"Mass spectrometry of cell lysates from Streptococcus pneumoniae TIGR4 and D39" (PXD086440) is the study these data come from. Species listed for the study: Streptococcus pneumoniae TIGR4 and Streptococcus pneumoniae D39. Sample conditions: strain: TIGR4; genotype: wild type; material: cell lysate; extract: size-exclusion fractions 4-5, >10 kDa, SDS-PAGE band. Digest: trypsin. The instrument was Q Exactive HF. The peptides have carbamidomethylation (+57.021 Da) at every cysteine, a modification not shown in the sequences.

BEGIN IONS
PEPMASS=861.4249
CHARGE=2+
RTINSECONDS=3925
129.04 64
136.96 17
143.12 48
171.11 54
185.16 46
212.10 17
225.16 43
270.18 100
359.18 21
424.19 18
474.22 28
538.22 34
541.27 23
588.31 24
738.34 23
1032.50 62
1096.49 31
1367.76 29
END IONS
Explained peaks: 143.12 a2 | 171.11 b2 | 212.10 int(NP) | 270.18 b3 | 538.22 y4 | 738.34 y6 | 1032.50 y9-CH4SO | 1096.49 y9
Candidate peptides:
1) GIVIENPNFTVDM[Oxidation]EK - 90%
PTMs: oxidation on M13; Monoisotopic mass: 1720.8342 Da; Precursor error: +0.6 ppm; Backbone bonds with an ion: 5 of 14; Source protein: Dihydrolipoyl dehydrogenase (lpdA, A0A0H2ZLP5); Protein positions: 171-185; Protein's organism: Streptococcus pneumoniae; Precursor neutral mass: 1720.835 Da